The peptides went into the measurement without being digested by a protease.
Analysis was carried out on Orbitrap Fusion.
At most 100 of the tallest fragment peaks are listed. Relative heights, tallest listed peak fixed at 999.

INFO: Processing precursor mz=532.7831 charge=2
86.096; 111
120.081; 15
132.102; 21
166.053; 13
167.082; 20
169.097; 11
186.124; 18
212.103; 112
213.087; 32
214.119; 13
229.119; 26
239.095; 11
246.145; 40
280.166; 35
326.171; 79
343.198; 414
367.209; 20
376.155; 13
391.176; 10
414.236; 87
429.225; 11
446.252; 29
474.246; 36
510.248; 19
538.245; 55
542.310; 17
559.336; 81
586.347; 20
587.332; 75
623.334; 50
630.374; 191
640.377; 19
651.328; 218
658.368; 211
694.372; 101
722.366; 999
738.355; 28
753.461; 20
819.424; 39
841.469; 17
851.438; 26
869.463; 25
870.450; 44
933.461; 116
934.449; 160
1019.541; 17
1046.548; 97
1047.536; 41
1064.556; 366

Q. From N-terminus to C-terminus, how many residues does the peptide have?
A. 9 residues long.

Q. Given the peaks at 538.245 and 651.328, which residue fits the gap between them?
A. Gap 113.083: leucine or isoleucine (L/I), residue mass 113.084.

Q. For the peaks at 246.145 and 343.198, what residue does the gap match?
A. The step is 97.053; proline (P) has residue mass 97.053 and matches it.

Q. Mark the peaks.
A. 86.10 Imm-L/I | 120.08 Imm-F | 132.10 y1 | 169.10 AP internal | 212.10 PN internal | 229.12 y2-NH3 | 246.15 y2 | 326.17 b5²⁺ | 343.20 y3 | 391.18 b3 | 414.24 y4 | 474.25 b4-CH4SO | 510.25 a4 | 538.25 b4 | 587.33 b5-CH4SO | 623.33 a5 | 651.33 b5 | 658.37 b6-CH4SO | 694.37 a6 | 722.37 b6 | 819.42 b7 | 869.46 b8-CH4SO | 933.46 b8 | 1064.56 parent

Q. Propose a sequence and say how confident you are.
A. RM(+15.99)SFIAPNL
Confidence: 99%
Lower-ranked matches: none found

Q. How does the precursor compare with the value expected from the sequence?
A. That is an error of +3.0 ppm, since the calculated m/z is 532.7815.

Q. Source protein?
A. U4/U6 small nuclear ribonucleoprotein Prp31 (PRPF31, Q8WWY3), residues 211 to 219.